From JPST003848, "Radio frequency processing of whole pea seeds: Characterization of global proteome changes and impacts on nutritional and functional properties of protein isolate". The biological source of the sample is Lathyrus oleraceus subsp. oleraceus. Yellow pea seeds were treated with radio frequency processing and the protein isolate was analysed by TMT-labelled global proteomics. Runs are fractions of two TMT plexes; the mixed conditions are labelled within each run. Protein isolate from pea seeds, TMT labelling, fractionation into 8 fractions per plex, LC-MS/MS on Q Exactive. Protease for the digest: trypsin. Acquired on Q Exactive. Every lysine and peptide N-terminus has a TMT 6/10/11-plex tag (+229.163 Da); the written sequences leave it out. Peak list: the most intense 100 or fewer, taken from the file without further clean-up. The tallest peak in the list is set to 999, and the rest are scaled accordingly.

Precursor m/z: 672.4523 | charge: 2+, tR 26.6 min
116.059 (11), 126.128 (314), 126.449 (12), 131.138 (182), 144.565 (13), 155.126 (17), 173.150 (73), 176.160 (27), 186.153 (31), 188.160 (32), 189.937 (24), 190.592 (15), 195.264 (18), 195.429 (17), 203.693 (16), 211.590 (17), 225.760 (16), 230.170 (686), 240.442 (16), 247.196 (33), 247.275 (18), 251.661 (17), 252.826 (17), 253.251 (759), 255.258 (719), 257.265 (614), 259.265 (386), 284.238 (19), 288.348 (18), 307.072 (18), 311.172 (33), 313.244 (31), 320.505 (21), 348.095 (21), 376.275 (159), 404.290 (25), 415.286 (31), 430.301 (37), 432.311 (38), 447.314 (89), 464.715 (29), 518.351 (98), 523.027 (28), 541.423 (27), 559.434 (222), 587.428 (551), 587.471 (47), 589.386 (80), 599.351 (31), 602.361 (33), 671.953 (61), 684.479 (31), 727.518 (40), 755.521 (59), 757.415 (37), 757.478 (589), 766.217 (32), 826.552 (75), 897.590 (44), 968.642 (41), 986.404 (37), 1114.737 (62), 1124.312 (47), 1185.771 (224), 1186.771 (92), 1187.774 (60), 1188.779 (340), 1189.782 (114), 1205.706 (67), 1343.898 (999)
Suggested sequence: KPAAAAK
Chance of being right: 0.99
Other possibilities: -
Mods: only the fixed ones
Formula: C53[13C]12H113N12[15N]3O14
Calculated monoisotopic mass: 1342.8905 Da
Intensity explained: 49%
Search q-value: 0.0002
Source protein: H15 domain-containing protein (KIW84_032098, A0A9D5AW65)
Residues the ladder does not order: none
Peak annotations: reporter (126.128); reporter (131.138); whole tag (230.170); internal-PAAA (311.172); y1 (376.275); y2 (447.314); y3 (518.351); a1 (559.434); b1 (587.428); y4 (589.386); b2 (684.479); a3 (727.518); b3 (755.521); y6 (757.478); b4 (826.552); b5 (897.590); b6 (968.642); precursor (1343.898)